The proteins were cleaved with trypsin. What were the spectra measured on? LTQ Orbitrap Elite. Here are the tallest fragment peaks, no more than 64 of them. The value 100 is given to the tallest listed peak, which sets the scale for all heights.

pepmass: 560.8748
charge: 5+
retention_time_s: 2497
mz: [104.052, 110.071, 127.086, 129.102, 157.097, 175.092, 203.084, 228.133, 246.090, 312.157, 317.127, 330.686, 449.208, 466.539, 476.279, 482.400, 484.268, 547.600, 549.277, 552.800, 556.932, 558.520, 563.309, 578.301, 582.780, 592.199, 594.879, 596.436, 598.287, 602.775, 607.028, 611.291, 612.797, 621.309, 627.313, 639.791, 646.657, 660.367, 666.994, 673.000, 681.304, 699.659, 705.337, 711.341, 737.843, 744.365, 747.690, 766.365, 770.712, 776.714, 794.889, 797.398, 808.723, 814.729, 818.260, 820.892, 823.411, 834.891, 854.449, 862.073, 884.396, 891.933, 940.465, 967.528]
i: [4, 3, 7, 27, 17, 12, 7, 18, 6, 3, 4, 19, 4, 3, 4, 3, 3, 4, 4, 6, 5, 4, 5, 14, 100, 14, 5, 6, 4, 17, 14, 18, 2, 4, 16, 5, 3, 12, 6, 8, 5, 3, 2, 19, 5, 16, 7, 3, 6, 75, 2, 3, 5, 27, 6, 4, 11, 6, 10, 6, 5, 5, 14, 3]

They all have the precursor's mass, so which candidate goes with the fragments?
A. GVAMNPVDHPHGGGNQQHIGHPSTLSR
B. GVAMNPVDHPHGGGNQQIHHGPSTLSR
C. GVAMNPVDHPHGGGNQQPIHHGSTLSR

The answer is A, GVAMNPVDHPHGGGNQQHIGHPSTLSR. Matched ions (b and y): 21 for A, 19 for B and 16 for C.

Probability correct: 0.99
Assignments: 104.052 (imm. M); 110.071 (imm. H); 129.102 (a2); 157.097 (b2); 203.084 (internal AM); 228.133 (b3); 246.090 (internal MN); 312.157 (internal PVD); 317.127 (internal AMN); 330.686 (y6 2+); 476.279 (y4); 484.268 (y9 2+); 549.277 (y16 3+); 552.800 (y10 2+); 563.309 (y5); 627.313 (y18 3+); 660.367 (y6); 673.000 (y19 3+); 711.341 (y20 3+); 744.365 (y21 3+); 776.714 (y22 3+); 794.889 (y15 2+); 814.729 (y23 3+); 823.411 (y16 2+); 854.449 (y8); 891.933 (y17 2+); 940.465 (y18 2+); 967.528 (y9)